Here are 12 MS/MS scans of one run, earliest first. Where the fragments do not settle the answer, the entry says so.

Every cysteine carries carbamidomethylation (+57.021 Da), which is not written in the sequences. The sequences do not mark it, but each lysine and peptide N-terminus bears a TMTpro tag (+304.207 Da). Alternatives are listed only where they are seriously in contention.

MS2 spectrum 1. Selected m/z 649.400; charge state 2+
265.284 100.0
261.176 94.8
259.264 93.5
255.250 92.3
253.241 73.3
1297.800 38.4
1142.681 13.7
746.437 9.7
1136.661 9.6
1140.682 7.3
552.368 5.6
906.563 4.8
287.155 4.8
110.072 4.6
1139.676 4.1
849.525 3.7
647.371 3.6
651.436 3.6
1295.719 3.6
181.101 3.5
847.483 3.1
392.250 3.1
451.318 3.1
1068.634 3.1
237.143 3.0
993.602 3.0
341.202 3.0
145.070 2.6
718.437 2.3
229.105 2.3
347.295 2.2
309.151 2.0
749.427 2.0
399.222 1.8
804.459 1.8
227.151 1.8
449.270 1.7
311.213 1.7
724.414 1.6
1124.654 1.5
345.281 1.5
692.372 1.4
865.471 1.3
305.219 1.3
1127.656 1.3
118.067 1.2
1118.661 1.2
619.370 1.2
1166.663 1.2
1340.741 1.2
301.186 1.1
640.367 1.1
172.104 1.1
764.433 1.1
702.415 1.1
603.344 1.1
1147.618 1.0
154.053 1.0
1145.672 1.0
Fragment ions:
y1 +K: 451.32
y2 +T: 552.37
y3 +V: 651.44
y5 +PT: 849.53
y6 +G: 906.56
b1 +S: 392.25
b2 +G: 449.27
b4 +PT: 647.37
b5 +V: 746.44
b6 +T: 847.48
a4: 619.37
a5: 718.44
precursor: 1297.80
Candidates:
  SGPTVTK 90%

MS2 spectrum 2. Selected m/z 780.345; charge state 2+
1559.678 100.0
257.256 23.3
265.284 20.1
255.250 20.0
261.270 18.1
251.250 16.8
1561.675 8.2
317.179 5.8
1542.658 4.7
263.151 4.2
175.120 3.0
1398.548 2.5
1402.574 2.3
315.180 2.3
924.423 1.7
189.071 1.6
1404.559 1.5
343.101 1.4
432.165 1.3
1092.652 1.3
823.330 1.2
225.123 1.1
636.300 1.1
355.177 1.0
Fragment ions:
y1 +R: 175.12
y6: 823.33
b3 +GNC: 636.30
y3-NH3: 432.17
precursor: 1559.68
Candidates:
  GNCTWGMNCR 90%

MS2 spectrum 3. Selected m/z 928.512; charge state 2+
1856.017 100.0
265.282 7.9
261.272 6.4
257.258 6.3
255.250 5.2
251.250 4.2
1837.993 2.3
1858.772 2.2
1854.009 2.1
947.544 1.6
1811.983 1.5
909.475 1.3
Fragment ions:
y9: 909.48
b7: 947.54
precursor: 1856.02
Candidates:
  VQGTGVTPPPTPSGTR 60%
  anything else 40%

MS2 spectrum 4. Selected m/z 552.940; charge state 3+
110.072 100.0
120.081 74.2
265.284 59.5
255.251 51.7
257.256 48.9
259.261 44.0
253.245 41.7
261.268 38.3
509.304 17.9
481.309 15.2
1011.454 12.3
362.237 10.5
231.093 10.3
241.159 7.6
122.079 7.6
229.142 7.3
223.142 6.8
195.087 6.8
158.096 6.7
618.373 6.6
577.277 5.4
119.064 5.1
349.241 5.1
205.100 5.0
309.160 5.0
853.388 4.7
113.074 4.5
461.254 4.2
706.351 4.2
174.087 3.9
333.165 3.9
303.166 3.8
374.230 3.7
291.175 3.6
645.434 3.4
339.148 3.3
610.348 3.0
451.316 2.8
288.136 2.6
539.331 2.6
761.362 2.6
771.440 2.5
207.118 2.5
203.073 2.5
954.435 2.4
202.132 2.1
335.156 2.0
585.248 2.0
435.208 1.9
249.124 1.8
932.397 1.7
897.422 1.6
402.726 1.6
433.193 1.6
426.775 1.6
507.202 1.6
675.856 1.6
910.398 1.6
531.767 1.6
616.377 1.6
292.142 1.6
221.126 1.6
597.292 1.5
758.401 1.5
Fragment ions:
y4: 577.28
y6 +FE: 853.39
y7 +T: 954.44
y8 +G: 1011.45
b1 +G: 362.24
b2 +F: 509.30
b5^2 +HGT: 402.73
b7-H2O^2: 531.77
a2: 481.31
a3: 618.37
imm H: 110.07
imm F: 120.08
Candidates:
  GFHGTFEELCR 99%

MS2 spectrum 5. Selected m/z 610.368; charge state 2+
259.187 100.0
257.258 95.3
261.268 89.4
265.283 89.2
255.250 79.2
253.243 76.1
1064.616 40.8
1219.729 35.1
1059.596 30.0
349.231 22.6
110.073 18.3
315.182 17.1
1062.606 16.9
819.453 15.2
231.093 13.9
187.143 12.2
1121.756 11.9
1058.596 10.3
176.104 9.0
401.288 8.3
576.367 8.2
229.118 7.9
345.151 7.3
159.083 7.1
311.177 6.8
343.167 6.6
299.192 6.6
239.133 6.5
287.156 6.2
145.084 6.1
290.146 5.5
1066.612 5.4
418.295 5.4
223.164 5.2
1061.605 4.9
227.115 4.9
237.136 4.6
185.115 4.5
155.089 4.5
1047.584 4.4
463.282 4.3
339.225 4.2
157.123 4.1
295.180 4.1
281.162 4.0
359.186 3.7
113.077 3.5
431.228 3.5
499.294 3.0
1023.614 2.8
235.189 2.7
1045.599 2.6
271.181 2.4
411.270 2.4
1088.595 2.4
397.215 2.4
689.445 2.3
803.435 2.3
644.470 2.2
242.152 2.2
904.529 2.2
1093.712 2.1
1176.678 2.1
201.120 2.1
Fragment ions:
y3 +ILR: 401.29
b2 +GT: 463.28
b3 +L: 576.37
b6 +AGD: 819.45
y2-NH3: 271.18
y4-NH3: 499.29
precursor: 1219.73
Candidates:
  GTLAGDILR 90%

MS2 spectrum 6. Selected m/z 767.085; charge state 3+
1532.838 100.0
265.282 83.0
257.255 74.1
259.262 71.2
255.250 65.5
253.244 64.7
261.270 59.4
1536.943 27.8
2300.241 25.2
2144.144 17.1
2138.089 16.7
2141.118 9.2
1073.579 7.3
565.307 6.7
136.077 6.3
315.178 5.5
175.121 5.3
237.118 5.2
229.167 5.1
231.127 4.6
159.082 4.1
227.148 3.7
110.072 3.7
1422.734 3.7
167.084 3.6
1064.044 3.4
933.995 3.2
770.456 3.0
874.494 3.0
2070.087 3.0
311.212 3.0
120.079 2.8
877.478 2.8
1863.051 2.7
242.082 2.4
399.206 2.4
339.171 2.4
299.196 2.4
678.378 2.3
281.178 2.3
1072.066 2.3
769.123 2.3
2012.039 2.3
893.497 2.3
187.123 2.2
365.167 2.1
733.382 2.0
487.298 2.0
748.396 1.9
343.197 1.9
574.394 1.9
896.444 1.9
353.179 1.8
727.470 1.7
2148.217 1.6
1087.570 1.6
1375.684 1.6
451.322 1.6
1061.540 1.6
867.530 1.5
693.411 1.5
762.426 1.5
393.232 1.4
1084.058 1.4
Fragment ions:
y1 +R: 175.12
y4 +AQI: 487.30
b2 +EM: 565.31
b3 +L: 678.38
b5 +QA: 877.48
b12: 2012.04
b11-NH3^2: 934.00
Candidates:
  EMLQAQMDKEAQIR 90%

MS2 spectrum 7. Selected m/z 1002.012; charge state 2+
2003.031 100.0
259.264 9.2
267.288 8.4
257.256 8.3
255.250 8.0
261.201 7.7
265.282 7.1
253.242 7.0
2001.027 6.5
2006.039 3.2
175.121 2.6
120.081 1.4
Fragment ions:
y1 +R: 175.12
precursor: 2003.03
imm F: 120.08
Candidates:
  FQSMESGANNVVFIR 60%
  anything else 40%

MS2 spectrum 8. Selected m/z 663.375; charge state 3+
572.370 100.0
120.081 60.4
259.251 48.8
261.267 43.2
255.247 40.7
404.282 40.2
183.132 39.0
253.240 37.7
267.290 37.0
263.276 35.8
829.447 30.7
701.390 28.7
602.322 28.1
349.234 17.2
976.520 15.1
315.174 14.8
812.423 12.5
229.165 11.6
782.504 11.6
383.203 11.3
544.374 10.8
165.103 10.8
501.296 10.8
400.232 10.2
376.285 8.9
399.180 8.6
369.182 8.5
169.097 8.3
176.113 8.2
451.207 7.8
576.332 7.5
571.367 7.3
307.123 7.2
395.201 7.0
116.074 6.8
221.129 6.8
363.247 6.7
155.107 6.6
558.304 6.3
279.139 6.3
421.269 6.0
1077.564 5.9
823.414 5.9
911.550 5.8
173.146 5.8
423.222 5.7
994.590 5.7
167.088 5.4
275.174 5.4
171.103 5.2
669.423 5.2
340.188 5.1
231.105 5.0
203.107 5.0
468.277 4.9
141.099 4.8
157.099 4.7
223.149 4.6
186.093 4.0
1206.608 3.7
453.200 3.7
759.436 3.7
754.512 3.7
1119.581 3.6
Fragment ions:
y3 +PQR: 400.23
y5 +TT: 602.32
y6 +V: 701.39
y7 +Q: 829.45
y8 +F: 976.52
y9 +T: 1077.56
y10 +E: 1206.61
b1 +V: 404.28
b3 +PA: 572.37
b4 +P: 669.42
b5 +L: 782.50
b6 +E: 911.55
y3-NH3: 383.20
y7-NH3: 812.42
b7-H2O: 994.59
a1: 376.29
a3: 544.37
a5: 754.51
int. PA: 169.10
int. PLE: 340.19
imm F: 120.08
Candidates:
  VPAPLETFQVTTPQR 99%

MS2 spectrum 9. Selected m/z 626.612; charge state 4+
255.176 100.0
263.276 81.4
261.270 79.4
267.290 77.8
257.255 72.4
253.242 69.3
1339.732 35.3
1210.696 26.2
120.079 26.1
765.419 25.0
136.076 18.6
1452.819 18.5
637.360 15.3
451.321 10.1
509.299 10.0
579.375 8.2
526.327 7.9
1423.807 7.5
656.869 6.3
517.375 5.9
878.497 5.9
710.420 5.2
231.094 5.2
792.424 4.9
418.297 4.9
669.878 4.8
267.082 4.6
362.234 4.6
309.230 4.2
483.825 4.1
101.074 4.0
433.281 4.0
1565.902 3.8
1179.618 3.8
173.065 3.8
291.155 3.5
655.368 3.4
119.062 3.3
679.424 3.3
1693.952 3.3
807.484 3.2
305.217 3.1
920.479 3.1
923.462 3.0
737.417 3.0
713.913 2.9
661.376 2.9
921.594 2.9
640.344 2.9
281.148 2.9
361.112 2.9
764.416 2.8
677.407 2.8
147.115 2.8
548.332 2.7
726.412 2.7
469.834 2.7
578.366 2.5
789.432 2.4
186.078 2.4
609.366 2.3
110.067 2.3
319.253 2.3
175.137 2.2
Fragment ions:
y1 +K: 451.32
y2 +Q: 579.38
y3 +M: 710.42
b4^2: 548.33
b5 +D: 1210.70
b6 +E: 1339.73
b7 +L: 1452.82
b8 +L: 1565.90
b6-H2O^2: 661.38
intact tag: 305.22
Candidates:
  QKTEDELLEVMQK 90%

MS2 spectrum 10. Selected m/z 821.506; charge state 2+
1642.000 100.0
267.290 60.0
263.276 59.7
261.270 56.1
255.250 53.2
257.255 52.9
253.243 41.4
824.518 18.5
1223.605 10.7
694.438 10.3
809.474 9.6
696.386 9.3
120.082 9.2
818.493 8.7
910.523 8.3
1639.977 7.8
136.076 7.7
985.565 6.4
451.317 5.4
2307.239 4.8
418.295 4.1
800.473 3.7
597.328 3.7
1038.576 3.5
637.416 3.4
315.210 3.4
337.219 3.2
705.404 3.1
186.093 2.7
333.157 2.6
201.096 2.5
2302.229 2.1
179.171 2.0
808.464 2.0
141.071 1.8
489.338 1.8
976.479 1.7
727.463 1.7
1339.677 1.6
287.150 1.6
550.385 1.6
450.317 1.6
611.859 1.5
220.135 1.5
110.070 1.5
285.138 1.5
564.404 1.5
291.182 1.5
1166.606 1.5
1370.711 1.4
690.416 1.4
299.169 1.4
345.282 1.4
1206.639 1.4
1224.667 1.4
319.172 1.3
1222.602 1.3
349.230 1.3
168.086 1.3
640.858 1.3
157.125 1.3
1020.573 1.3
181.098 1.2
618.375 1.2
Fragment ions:
y1 +K: 451.32
y2 +L: 564.40
y3 +Y: 727.46
y4 +P: 824.52
b1 +I: 418.30
b2 +A: 489.34
b3 +E: 618.38
b4 +S: 705.40
b5 +I: 818.49
b5-H2O: 800.47
precursor: 1642.00
imm Y: 136.08
Candidates:
  IAESIPYLK 90%

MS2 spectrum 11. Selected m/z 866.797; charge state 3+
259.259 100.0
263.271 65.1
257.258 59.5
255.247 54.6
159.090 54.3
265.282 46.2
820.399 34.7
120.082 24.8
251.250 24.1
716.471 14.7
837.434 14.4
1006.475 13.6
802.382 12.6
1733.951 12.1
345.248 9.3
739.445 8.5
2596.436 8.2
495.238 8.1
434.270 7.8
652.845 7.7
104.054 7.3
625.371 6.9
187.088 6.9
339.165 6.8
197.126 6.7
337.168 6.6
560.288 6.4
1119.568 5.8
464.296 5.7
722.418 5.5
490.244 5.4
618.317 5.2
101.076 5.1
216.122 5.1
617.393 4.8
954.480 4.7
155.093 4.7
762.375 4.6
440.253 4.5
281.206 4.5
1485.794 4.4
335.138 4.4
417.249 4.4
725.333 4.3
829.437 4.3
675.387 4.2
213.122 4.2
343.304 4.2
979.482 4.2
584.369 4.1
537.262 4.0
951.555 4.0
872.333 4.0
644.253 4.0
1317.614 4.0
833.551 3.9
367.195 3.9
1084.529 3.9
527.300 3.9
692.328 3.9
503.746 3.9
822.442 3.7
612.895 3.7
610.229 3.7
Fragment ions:
b5: 820.40
b6 +W: 1006.48
b7 +L: 1119.57
b5-H2O: 802.38
b11-H2O: 1485.79
imm W: 159.09
Candidates:
  EPSDSWLIASLDLQNSSK 60%
  anything else 40%

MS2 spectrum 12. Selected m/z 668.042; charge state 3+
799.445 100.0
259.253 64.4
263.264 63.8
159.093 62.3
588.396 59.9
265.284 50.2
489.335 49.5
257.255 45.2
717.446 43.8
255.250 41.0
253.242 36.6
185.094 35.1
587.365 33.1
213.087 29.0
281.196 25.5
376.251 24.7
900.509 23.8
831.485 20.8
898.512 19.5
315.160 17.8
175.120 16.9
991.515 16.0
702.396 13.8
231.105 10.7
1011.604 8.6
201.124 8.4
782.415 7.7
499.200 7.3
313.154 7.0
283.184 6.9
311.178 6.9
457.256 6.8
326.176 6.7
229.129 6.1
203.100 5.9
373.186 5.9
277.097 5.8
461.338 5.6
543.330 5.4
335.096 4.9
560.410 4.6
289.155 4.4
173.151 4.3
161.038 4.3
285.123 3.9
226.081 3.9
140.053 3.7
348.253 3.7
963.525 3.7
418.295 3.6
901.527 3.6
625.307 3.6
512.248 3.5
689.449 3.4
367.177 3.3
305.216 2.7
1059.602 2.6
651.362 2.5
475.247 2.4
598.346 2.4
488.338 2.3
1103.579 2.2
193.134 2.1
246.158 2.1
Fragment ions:
y1 +R: 175.12
y4 +LWI: 587.37
y5 +D: 702.40
y6 +P: 799.45
y7 +V: 898.51
y8 +L: 1011.60
b1 +A: 376.25
b2 +L: 489.34
b3 +V: 588.40
b4 +E: 717.45
b5 +N: 831.49
b6 +C: 991.52
y3-NH3: 457.26
y3-NH3^2: 229.13
y6-NH3: 782.42
a1: 348.25
a2: 461.34
a3: 560.41
a4: 689.45
a6: 963.53
int. PD: 213.09
int. PDLW: 512.25
imm W: 159.09
intact tag: 305.22
Candidates:
  ALVENCLVPDLWIR 99%

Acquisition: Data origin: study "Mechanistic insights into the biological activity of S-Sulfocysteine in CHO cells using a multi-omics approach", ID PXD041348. The biological source of the sample is Cricetulus griseus. Sample details: run type: fraction series; strain: CHO-K1 GS; material: cells; extract: tryptic peptides, high pH reversed-phase fraction; fraction: fraction 3. The proteins underwent trypsin digestion. Recorded on timsTOF Pro.